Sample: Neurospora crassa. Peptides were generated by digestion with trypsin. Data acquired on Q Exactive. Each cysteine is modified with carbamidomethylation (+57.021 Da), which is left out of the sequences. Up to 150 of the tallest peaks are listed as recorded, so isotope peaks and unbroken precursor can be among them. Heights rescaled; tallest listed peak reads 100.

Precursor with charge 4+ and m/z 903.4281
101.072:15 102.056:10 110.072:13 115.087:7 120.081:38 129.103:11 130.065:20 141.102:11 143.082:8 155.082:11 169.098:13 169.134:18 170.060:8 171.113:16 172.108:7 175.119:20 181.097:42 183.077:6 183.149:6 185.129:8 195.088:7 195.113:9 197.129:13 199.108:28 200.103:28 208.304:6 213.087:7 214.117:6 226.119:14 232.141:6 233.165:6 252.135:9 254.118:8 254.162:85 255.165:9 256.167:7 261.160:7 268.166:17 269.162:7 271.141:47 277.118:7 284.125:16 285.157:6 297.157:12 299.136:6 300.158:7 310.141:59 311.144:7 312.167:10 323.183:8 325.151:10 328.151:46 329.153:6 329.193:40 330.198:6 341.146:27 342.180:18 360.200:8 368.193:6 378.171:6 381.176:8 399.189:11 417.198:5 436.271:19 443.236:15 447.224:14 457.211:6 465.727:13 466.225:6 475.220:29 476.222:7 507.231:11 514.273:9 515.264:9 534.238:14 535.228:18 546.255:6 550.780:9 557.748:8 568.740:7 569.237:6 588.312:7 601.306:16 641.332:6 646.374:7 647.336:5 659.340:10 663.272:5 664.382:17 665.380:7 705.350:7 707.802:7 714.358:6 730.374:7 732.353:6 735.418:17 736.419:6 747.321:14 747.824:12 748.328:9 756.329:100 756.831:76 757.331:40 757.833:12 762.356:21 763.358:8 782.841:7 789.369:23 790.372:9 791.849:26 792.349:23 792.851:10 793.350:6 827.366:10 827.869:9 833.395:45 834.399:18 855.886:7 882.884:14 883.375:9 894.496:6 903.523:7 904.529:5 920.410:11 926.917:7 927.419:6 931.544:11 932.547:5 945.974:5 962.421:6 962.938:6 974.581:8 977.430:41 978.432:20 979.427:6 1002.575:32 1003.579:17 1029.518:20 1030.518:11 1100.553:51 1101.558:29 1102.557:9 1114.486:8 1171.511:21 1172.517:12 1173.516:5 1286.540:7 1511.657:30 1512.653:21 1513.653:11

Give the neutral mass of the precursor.
Evaluating 4 × (m/z − 1.00728) gives 3609.683 Da.

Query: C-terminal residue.
R, arginine.

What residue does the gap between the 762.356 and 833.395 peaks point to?
Delta = 71.039; match: alanine (A) (residue mass 71.037).

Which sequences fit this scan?
RPS(ph)ILDAPVAPTEFLAAQAAPGADGHGMGMSANPGR [0.99]

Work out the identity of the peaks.
756.329 is y16(2+), 254.162 is b2, 756.831 is y16(2+) iso1, 310.141 is internal-PTE-H2O, 1100.553 is b10, 271.141 is internal-AAQ, 328.151 is internal-PTE, 833.395 is b7, 181.097 is internal-PT-H2O, 977.430 is y10, 329.193 is y3, 757.331 is y16(2+) iso2, 120.081 is imm(F), 1002.575 is b10-H3PO4, 1511.657 is y16, 475.220 is internal-PTEF, 1101.558 is b10 iso1, 199.108 is internal-PT, 200.103 is internal-AQ, 341.146 is internal-PGAD, 791.849 is y17(2+), 789.369 is y8, 792.349 is y17(2+) iso1, 1512.653 is y16 iso1, 762.356 is b6, 1171.511 is y12, 175.119 is y1, 978.432 is y10 iso1, 1029.518 is b9, 436.271 is b4-H3PO4, 834.399 is b7 iso1, 169.134 is internal-PV-CO, 342.180 is internal-AAQA, 535.228 is internal-PGADGH, 664.382 is b6-H3PO4, 735.418 is b7-H3PO4, 268.166 is internal-APV, 1003.579 is b10-H3PO4 iso1, 601.306 is y6, 284.125 is internal-DAP, 171.113 is internal-VA, 443.236 is y4, 101.072 is imm(Q), 747.321 is y16-H2O(2+), 226.119 is internal-APG, 882.884 is y19-NH3(2+), 169.098 is internal-AP, 110.072 is imm(H), 197.129 is internal-PV, 465.727 is b8(2+), 747.824 is y16-H2O(2+) iso1, 1172.517 is y12 iso1, 297.157 is internal-AAPG, 757.833 is y16(2+) iso3, 155.082 is internal-PG, 1513.653 is y16 iso2, 920.410 is y9, 931.544 is b9-H3PO4, 399.189 is internal-APTE, 1030.518 is b9 iso1, 141.102 is internal-AP-CO, 827.366 is y18(2+), 792.851 is y17(2+) iso2, 312.167 is y3-NH3, 102.056 is imm(E), 659.340 is internal-PTEFLA, 255.165 is b2 iso1, 1102.557 is b10 iso2, 515.264 is b9(2+), 827.869 is y18(2+) iso1, 748.328 is y16-H2O(2+) iso2, 790.372 is y8 iso1, 514.273 is y5, 550.780 is b10(2+), 143.082 is internal-AA, 557.748 is y11(2+), 323.183 is b3-H3PO4, 185.129 is internal-LA, 763.358 is b6 iso1, 1114.486 is y11, 1286.540 is y13, 311.144 is internal-PTE-H2O iso1, 261.160 is internal-FL, 665.380 is b6-H3PO4 iso1, 705.350 is b13-H2O(2+), 172.108 is internal-AQ-CO, 277.118 is internal-EF, 115.087 is internal-AA-CO, 256.167 is internal-LAA, 707.802 is y15(2+), 926.917 is y20(2+), 476.222 is internal-PTEF iso1, 195.088 is internal-GH, 300.158 is internal-LDA, 782.841 is y17-H2O(2+), 793.350 is y17(2+) iso3, 736.419 is b7-H3PO4 iso1, 329.153 is internal-PTE iso1, 979.427 is y10 iso2, 233.165 is internal-FL-CO, 457.211 is b8-NH3(2+), 466.225 is b8(2+) iso1, 368.193 is internal-QAAP, 732.353 is y7, 927.419 is y20(2+) iso1, 232.141 is y2, 330.198 is y3 iso1, 714.358 is b13(2+), 417.198 is b7(2+), 1173.516 is y12 iso2, 932.547 is b9-H3PO4 iso1

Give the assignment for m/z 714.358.
m/z: 714.358 | Ion: b13(2+) | Description: the first 13 residues (RPSILDAPVAPTE), charge 2+